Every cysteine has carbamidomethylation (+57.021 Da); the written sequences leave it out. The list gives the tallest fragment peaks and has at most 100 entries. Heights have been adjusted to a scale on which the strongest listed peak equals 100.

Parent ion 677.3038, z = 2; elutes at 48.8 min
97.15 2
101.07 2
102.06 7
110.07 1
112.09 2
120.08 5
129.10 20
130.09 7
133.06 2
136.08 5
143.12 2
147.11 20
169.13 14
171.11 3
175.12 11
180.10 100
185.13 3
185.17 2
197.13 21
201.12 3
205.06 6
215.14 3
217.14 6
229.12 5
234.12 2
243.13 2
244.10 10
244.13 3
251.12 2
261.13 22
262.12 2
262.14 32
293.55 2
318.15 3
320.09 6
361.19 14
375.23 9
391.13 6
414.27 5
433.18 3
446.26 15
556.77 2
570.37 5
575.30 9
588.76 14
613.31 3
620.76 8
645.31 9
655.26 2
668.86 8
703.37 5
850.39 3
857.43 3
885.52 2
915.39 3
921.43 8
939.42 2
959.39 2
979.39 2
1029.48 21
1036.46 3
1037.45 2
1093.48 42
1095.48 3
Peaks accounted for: y1 (147.11); y2 (262.14); y3 (375.23); y4 (446.26); y5 (575.30); y6 (703.37); y7 (850.39); y8 (921.43); y9 (1036.46); y10 (1093.48); y11^2 (620.76); b2 (261.13); b3 (318.15); b4 (433.18); b9 (979.39); y1-H2O (129.10); y1-NH3 (130.09); y2-H2O (244.13); y8-CH4SO (857.43); y10-CH4SO (1029.48); y11-CH4SO^2 (588.76); b2-CH4SO (197.13); b9-CH4SO (915.39); p-CH4SO^2 (645.31); internal M(ox)GD (320.09); internal M(ox)GDA (391.13); Q immonium (101.07); E immonium (102.06)
Suggested sequence: IM(ox)GDAM(ox)QEAIDK
Estimated probability: 0.99
Close rivals: none found
PTMs: oxidation on M2 and oxidation on M6
Elemental formula: C54H92N14O22S2
Theoretical neutral mass: 1352.5952 Da
Mass error: -1.6 ppm
Explained intensity: 55%
Bonds covered: 11 of 11
Organism: Paracoccus denitrificans
Precursor neutral mass: 1352.593 Da
Residues the ladder does not order: none

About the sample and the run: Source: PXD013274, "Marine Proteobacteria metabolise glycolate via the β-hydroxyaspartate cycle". The sample material stems from Paracoccus denitrificans PD1222. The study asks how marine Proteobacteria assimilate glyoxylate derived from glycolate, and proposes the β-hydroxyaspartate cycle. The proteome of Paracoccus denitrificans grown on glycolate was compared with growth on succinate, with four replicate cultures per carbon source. Experimental condition: strain: PD1222; material: cells; time: mid-exponential phase; extract: SDS lysate, tryptic peptides (SP3). The protease here was trypsin. Instrument: Q Exactive.